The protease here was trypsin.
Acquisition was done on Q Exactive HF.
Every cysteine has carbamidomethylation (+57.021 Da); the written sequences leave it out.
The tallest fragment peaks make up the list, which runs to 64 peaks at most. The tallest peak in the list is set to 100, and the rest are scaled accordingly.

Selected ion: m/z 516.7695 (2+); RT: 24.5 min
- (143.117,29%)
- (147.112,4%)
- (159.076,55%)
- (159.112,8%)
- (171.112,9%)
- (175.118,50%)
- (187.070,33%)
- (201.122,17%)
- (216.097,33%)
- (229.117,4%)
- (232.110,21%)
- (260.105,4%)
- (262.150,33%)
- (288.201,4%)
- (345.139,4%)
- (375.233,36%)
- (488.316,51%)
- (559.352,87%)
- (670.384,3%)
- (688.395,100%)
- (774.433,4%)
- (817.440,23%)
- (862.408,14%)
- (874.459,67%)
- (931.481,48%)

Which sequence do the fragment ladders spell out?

Precursor m/z 516.7695, charge 2+, neutral mass 1031.524 Da.

y ions: C-terminus first, starting mass water plus a proton (19.018):
y1 175.118: +156.100 = R
y2 262.150: +87.032 = S
y3 375.233: +113.083 = L/I
y4 488.316: +113.083 = L/I
y5 559.352: +71.036 = A
y6 688.395: +129.043 = E
y7 817.440: +129.045 = E
y8 874.459: +57.019 = G
y9 931.481: +57.022 = G
Interval from the last y ion to the full peptide (MH+): 101.05 = T

Here is the b series, read from the N-terminus and starting from a proton (1.007):
b2 159.076: +158.069 = a gap that may be A + S, or G + T (this step gives no order)
b3 216.097: +57.021 = G
b4 345.139: +129.042 = E

So the match is TGGEEALLSR, and its mass works out to 1031.525 Da. The steps do not tell L from I, so the letters chosen there are not shown by the ladders.

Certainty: 99%
Ion assignments:
159.076: b2
175.118: y1
187.070: internal-GE
201.122: internal-LS
216.097: b3
262.150: y2
345.139: b4
375.233: y3
488.316: y4
559.352: y5
670.384: y6-H2O
688.395: y6
817.440: y7
874.459: y8
931.481: y9